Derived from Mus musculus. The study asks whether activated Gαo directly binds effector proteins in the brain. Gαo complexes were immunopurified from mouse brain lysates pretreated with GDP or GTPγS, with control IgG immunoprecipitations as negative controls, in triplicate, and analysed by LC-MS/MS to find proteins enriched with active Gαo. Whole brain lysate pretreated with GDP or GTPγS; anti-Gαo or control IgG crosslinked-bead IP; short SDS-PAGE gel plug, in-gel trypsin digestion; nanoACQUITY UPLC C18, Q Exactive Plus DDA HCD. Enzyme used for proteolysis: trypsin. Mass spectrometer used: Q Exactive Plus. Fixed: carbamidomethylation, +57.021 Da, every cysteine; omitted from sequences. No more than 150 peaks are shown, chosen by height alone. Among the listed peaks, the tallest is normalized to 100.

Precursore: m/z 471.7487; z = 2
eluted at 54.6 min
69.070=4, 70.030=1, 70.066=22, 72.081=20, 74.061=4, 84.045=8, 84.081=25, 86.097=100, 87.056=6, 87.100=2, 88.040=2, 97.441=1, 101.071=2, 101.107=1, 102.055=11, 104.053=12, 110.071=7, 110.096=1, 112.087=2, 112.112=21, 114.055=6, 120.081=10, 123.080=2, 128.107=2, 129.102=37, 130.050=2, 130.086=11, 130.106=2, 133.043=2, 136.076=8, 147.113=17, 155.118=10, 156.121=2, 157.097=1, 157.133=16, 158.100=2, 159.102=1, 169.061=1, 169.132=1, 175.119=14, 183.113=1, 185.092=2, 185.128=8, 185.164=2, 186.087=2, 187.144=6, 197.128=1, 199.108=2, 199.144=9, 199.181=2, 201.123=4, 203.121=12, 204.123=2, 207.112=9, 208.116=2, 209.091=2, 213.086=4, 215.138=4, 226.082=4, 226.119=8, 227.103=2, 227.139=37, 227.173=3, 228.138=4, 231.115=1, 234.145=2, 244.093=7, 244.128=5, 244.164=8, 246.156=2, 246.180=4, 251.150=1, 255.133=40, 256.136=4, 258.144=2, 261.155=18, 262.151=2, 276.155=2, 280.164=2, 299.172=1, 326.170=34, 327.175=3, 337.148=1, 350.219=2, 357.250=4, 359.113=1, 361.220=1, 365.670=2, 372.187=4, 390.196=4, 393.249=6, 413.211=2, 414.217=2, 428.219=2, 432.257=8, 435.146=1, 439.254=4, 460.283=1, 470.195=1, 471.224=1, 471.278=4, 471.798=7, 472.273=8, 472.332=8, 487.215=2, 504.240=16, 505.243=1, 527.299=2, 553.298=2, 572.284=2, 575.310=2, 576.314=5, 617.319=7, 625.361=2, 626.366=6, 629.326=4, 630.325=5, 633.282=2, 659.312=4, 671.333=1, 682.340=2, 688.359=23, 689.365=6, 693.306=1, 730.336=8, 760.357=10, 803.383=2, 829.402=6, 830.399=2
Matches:
1) [+26.0157]-IDALNENK (confidence 0.85)
PTMs: an acetaldehyde adduct on the N-terminus
Share of listed intensity explained: 57%
Bond coverage: 7 of 7
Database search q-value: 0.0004
Residues the ladder does not order: none
What each peak is:
- 86.097: immonium L/I
- 255.133: b2
- 129.102: y1-H2O
- 227.139: a2
- 326.170: b3
- 84.081: immonium K-NH3
- 688.359: y6
- 112.112: a1
- 261.155: y2
- 147.113: y1
- 157.133: internal AL-CO
- 504.240: y4
- 102.055: immonium E
- 130.086: y1-NH3
- 84.045: immonium E-H2O
- 185.128: internal AL
- 244.093: internal NE
- 617.319: y5
- 87.056: immonium N
- 689.365: y6 13C
- 244.128: y2-NH3
- 439.254: b4
- 372.187: y3-H2O
- 390.196: y3
- 256.136: b2 13C
- 226.082: internal NE-H2O
- 327.175: b3 13C
- 553.298: b5
- 682.340: b6
- 88.040: immonium D
- 87.100: immonium L/I 13C
- 130.106: y1-H2O 13C
- 803.383: y7
- 487.215: y4-NH3
- 671.333: y6-NH3
- 505.243: y4 13C
- 299.172: internal ALN
- 101.107: immonium K